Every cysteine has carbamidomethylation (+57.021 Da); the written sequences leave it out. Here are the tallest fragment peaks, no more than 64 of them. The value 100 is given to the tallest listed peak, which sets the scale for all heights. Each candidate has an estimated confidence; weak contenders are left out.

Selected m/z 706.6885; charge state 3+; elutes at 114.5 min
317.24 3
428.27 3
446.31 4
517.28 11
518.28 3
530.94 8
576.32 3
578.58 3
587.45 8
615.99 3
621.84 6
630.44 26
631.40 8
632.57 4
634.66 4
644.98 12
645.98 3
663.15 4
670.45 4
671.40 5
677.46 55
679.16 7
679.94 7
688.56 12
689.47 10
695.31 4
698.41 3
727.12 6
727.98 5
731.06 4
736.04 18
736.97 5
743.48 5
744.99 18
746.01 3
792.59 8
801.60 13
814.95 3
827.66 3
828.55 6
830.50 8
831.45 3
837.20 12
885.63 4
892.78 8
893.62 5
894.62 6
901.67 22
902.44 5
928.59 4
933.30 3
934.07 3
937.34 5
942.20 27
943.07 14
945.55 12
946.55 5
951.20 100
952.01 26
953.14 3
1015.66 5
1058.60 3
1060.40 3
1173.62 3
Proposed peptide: SMDNNRNLDLDSIIAEVKA
Confidence: confident
Next best: none
Formula: C87H148N26O33S; Calculated monoisotopic mass: 2117.0423 Da; Precursor error: +0.7 ppm; Intensity explained: 66%; Backbone bonds with an ion: 10 of 18; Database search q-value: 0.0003; Measured neutral mass: 2117.044 Da
Ions assigned: 317.24 y3, 428.27 y4-H2O, 446.31 y4, 517.28 y5, 518.28 y5 iso1, 530.94 b9^2, 630.44 y6, 631.40 y6 iso1, 644.98 b11^2, 677.46 b18^3, 688.56 b12^2, 736.04 b13-H2O^2, 743.48 y7, 744.99 b13^2, 792.59 b14-H2O^2, 801.60 b14^2, 830.50 y8, 831.45 y8 iso1, 837.20 b15^2, 901.67 b16^2, 942.20 b17-H2O^2 or y17-NH3^2, 945.55 y9, 946.55 y9 iso1, 951.20 b17^2, 1058.60 y10, 1060.40 b9

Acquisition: Sample from Homo sapiens. Experimental condition: method: Orbitrap Fusion Lumos, chymotrypsin digest, CID. Protease for the digest: chymotrypsin. These are CID spectra. Fragment m/z values are accurate only to about 0.5.